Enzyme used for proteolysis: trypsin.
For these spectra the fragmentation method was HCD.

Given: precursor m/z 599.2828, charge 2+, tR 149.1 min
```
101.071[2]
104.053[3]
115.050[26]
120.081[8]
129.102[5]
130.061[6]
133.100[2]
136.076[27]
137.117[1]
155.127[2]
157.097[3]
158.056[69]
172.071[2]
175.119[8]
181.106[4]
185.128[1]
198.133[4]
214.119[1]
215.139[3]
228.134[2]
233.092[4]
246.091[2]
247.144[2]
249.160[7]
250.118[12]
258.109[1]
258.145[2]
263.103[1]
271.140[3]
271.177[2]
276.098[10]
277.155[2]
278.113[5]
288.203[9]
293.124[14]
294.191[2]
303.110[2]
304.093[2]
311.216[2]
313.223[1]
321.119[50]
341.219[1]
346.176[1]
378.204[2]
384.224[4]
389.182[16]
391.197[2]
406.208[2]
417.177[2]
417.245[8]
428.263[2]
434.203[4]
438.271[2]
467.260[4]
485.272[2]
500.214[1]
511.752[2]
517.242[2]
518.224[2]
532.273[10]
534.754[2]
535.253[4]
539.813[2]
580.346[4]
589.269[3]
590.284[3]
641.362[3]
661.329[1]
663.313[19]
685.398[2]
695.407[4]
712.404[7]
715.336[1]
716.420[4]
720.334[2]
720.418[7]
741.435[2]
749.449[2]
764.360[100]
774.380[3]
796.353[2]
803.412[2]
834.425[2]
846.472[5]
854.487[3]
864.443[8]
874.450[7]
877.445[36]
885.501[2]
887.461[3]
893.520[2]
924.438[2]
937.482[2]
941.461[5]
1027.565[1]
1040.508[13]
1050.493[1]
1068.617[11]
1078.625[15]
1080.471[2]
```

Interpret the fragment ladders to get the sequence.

Precursor (2+) at m/z 599.2828: neutral mass 1196.551 Da.

From the C-terminus, the y series, with water plus one proton (19.018) as its origin:
y1 175.119: +156.101 = R
y2 288.203: +113.084 = L/I
y3 417.245: +129.042 = E
y4 532.273: +115.028 = D
y5 663.313: +131.040 = M
y6 764.360: +101.047 = T
y7 877.445: +113.085 = L/I
y8 1040.508: +163.063 = Y
Remainder from the last y ion to MH+: 157.05 = N with the terminal +43.01

The b ions, taken from the N-terminus, build up from a proton (1.007):
b1 158.056: +157.049 = N with the terminal +43.01
b2 321.119: +163.063 = Y
b3 434.203: +113.084 = L/I
b4 535.253: +101.050 = T

Calculated mass 1196.550 Da; matched peptide (+43.01)-NYITMDELR. Note that the steps do not separate L from I.

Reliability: very strong
Ions assigned:
- imm M, 104.053
- a1, 130.061
- imm Y, 136.076
- b1, 158.056
- y1, 175.119
- internal IT, 215.139
- internal YI-CO, 249.160
- y2-NH3, 271.177
- internal YI, 277.155
- y2, 288.203
- a2, 293.124
- b2-H2O, 303.110
- b2-NH3, 304.093
- b2, 321.119
- internal ITM, 346.176
- internal YIT, 378.204
- a3, 406.208
- b3-NH3, 417.177
- y3, 417.245
- b3, 434.203
- y8-H2O++, 511.752
- b4-H2O, 517.242
- b4-NH3, 518.224
- y4, 532.273
- b4, 535.253
- y5, 663.313
- y6, 764.360
- y7, 877.445
- y8, 1040.508